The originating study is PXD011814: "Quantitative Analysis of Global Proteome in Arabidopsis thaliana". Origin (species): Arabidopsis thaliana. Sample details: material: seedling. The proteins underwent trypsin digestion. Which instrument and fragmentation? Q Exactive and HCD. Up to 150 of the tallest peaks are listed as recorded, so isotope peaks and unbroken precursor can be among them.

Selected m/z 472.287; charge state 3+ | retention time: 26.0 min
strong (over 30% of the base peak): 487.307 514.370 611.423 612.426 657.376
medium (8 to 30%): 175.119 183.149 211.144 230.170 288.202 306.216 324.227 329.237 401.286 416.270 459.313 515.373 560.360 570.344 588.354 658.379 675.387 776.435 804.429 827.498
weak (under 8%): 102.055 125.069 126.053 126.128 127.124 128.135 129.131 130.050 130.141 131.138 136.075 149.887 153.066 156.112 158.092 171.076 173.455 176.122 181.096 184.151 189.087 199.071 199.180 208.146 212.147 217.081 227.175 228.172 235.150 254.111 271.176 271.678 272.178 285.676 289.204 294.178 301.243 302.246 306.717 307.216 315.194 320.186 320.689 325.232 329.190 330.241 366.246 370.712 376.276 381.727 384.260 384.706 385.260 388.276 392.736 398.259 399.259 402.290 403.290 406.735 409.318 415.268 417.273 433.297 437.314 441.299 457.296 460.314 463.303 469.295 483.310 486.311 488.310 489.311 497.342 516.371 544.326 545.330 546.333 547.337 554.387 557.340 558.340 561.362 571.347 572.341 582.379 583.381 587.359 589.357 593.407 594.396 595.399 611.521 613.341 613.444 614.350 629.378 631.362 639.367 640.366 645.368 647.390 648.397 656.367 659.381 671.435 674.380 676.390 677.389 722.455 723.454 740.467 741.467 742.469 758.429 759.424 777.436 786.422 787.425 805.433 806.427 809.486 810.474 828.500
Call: [TMT6plex]-VSATSEPLLLR
ID confidence: 99%
Calculated monoisotopic mass: 1413.8394 Da | Cleavages seen: 10 of 10 | Neutral mass: 1413.839 Da | Residues the ladder does not order: none
Assigned peaks: 102.055: imm(E); 126.128: tag reporter; 127.124: tag reporter; 128.135: tag reporter; 129.131: tag reporter; 130.141: tag reporter; 131.138: tag reporter; 158.092: y1-NH3+; 171.076: int TS-H2O; 175.119: y1+; 176.122: y1+ isotope; 183.149: int PL-CO; 184.151: int PL-CO isotope; 189.087: int TS; 199.071: int SE-H2O; 199.180: int LL-CO; 211.144: int PL; 212.147: int PL isotope; 217.081: int SE; 227.175: int LL; 230.170: tag ion; 271.176: y2-NH3+; 272.178: y2-NH3+ isotope; 288.202: y2+; 289.204: y2+ isotope; 301.243: a1+; 302.246: a1+ isotope; 306.216: y5++; 306.717: y5++ isotope; 307.216: y5++ 2nd isotope; 324.227: int PLL; 325.232: int PLL isotope; 329.237: b1+; 330.241: b1+ isotope; 384.260: y3-NH3+; 385.260: y3-NH3+ isotope; 388.276: a2+; 398.259: b2-H2O+; 399.259: b2-H2O+ isotope; 401.286: y3+; 402.290: y3+ isotope; 403.290: y3+ 2nd isotope; 416.270: b2+; 417.273: b2+ isotope; 437.314: int PLLL; 459.313: a3+; 460.314: a3+ isotope; 469.295: b3-H2O+; 487.307: b3+; 488.310: b3+ isotope; 489.311: b3+ 2nd isotope; 497.342: y4-NH3+; 514.370: y4+; 515.373: y4+ isotope; 560.360: a4+; 561.362: a4+ isotope; 570.344: b4-H2O+; 571.347: b4-H2O+ isotope; 588.354: b4+; 589.357: b4+ isotope; 594.396: y5-NH3+; 595.399: y5-NH3+ isotope; 611.423: y5+; 612.426: y5+ isotope; 647.390: a5+; 648.397: a5+ isotope; 657.376: b5-H2O+; 658.379: b5-H2O+ isotope; 659.381: b5-H2O+ 2nd isotope; 675.387: b5+; 676.390: b5+ isotope; 677.389: b5+ 2nd isotope; 722.455: y6-H2O+; 723.454: y6-H2O+ isotope; 740.467: y6+; 741.467: y6+ isotope; 742.469: y6+ 2nd isotope; 776.435: a6+; 777.436: a6+ isotope; 786.422: b6-H2O+; 787.425: b6-H2O+ isotope; 804.429: b6+; 805.433: b6+ isotope; 809.486: y7-H2O+; 810.474: y7-NH3+; 827.498: y7+; 828.500: y7+ isotope